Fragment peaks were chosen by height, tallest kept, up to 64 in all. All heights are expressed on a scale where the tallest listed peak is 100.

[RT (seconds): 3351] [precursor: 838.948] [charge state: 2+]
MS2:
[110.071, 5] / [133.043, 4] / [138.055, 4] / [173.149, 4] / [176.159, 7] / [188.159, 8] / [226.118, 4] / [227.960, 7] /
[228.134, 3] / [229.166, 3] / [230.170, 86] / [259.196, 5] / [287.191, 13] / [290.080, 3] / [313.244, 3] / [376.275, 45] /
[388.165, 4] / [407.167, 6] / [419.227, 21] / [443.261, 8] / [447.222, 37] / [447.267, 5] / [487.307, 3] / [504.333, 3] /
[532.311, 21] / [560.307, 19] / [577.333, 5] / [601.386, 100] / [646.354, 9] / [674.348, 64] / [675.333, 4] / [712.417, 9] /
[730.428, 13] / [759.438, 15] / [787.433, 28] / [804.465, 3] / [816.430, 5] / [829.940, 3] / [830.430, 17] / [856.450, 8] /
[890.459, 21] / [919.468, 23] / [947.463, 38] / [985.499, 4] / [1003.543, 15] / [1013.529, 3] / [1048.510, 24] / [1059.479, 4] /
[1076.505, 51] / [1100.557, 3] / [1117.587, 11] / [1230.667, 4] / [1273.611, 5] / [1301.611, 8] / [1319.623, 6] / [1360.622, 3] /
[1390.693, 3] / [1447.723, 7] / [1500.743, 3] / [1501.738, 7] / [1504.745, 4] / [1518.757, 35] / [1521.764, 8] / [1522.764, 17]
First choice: (+229.16)-GC(+57.02)LNLC(+57.02)EPQK(+229.16)
Probability: 0.99
Modified residues: a TMT 6/10/11-plex tag on the N-terminus, carbamidomethylation on C2, carbamidomethylation on C6 and a TMT 6/10/11-plex tag on K10
Share of listed intensity explained: 80%
Measured neutral mass: 1675.881 Da
Fragment annotation: y1 (376.275), y2 (504.333), y3 (601.386), y4 (730.428), y5 (890.459), y6 (1003.543), y7 (1117.587), y8 (1230.667), y9 (1390.693), b1 (287.191), b2 (447.222), b3 (560.307), b4 (674.348), b5 (787.433), b6 (947.463), b7 (1076.505), b9 (1301.611), y2-NH3 (487.307), y4-H2O (712.417), y7-NH3 (1100.557), b7-NH3 (1059.479), a1 (259.196), a2 (419.227), a3 (532.311), a4 (646.354), a5 (759.438), a6 (919.468), a7 (1048.510), precursor-H2O^2 (829.940), precursor-NH3^2 (830.430), int PQ (226.118), int LN (228.134), int C(+57.02)E (290.080), int C(+57.02)LN (388.165), Imm-C(cam) (133.043), tag ion (230.170)

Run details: Sample origin: Drosophila melanogaster. The sample: material: embryos; time: 18-24 h after egg laying; extract: anti-HA immunoprecipitation; mixed conditions: BRWD3-HA IP and Oregon-R control IP, 3 replicates each. Proteins were cut into peptides with trypsin. Mass spectrometer Orbitrap Fusion, fragmentation HCD.